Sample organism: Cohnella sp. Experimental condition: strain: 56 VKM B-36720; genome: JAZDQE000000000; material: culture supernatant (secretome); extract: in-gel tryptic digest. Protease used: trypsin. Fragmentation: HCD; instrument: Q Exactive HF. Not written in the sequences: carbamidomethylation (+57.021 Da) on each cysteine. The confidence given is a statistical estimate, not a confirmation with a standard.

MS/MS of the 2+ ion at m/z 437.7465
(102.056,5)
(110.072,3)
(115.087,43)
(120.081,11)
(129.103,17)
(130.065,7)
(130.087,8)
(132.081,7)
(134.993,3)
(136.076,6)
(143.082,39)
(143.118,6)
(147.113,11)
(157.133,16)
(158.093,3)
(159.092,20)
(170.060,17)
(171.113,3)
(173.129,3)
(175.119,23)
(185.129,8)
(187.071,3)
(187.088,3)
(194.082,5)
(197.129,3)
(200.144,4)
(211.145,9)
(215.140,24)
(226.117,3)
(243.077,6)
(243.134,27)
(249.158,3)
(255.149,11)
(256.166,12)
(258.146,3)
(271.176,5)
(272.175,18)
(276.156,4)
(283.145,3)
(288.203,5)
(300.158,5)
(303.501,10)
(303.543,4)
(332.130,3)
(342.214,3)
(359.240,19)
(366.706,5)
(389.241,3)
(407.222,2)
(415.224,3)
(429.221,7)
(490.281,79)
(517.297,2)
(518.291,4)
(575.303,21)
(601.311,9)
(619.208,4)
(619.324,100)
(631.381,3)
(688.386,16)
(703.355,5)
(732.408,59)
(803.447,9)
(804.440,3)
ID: AALEMALR
Estimated confidence: confident, 99%
Other possibilities: none found
Modifications: none
Elemental formula: C37H67N11O11S
Theoretical neutral mass: 873.4742 Da
Error: +4.8 ppm
Explained intensity: 63%
Cleavages seen: 7 of 7
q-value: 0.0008
Neutral mass: 873.478 Da
Order not shown by the fragments: none
Annotation:
175.119 → y1+
288.203 → y2+
359.240 → y3+
490.281 → y4+
619.324 → y5+
732.408 → y6+
366.706 → y6++
803.447 → y7+
143.082 → b2+
256.166 → b3+
158.093 → y1-NH3+
271.176 → y2-NH3+
342.214 → y3-NH3+
601.311 → y5-H2O+
115.087 → a2+
157.133 → AL-CO internal
185.129 → AL internal
215.140 → LE-CO internal
243.134 → LE internal
332.130 → EMA internal
102.056 → imm. E